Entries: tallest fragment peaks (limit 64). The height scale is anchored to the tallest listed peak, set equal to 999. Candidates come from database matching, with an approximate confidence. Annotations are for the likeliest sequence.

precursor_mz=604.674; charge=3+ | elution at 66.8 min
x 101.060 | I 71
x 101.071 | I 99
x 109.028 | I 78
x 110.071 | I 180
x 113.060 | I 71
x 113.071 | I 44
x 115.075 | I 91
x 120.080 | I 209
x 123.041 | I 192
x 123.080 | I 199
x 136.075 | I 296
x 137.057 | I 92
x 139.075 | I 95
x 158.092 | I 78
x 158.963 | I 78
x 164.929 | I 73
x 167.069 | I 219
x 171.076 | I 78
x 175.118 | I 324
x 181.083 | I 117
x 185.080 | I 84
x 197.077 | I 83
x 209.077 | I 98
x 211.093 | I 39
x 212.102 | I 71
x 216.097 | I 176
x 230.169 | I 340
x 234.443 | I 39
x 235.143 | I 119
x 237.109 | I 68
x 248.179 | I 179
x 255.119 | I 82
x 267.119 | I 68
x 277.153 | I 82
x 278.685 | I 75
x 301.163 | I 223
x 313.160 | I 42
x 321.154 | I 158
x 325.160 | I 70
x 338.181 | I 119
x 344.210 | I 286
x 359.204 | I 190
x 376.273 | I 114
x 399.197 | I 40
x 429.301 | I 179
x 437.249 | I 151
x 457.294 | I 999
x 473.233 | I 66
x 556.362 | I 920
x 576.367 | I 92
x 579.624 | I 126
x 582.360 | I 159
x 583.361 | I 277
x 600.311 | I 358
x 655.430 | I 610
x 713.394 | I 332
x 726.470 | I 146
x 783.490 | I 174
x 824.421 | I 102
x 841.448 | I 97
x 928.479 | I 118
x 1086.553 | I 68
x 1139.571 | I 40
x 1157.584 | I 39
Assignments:
175.118  y1 +R
338.181  y2 +Y
437.249  y3 +V
600.311  y4 +Y
713.394  y5 +L
841.448  y6 +Q
928.479  y7 +S
1086.553  y9 +GT
1157.584  y10 +A
344.210  b1 +(+229.16)-N
457.294  b2 +L
556.362  b3 +V
655.430  b4 +V
726.470  b5 +A
783.490  b6 +G
158.092  y1-NH3
321.154  y2-NH3
824.421  y6-NH3
1139.571  y10-H2O
429.301  a2
216.097  SQ internal
277.153  LY internal
101.071  immonium Q
136.075  immonium Y
230.169  whole tag
Candidate peptides: {"(+229.16)-NLVVAGTSQLYVYR": 0.99}
Elemental formula: C80[13C]4H135N20[15N]O23
Calculated mass: 1811.0144 Da
Cleavages seen: 13 of 13
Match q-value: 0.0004
From protein: Cleavage and polyadenylation specificity factor subunit 1 (Cpsf1, Q9EPU4)
Observed mass: 1811.000 Da

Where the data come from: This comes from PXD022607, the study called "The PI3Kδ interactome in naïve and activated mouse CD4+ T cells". The sample derives from Mus musculus. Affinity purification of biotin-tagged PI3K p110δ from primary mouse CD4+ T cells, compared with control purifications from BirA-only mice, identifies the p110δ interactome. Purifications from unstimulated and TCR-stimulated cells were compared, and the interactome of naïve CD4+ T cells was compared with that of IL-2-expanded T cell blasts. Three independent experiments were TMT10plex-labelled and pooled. Experimental condition: material: CD4+ T cell blasts; extract: streptavidin affinity purification; mixed: p110δ-AviTag vs control pull-down, unstimulated vs TCR-stimulated. Digested with trypsin. Note that the data were acquired on Q Exactive Plus with HCD fragmentation.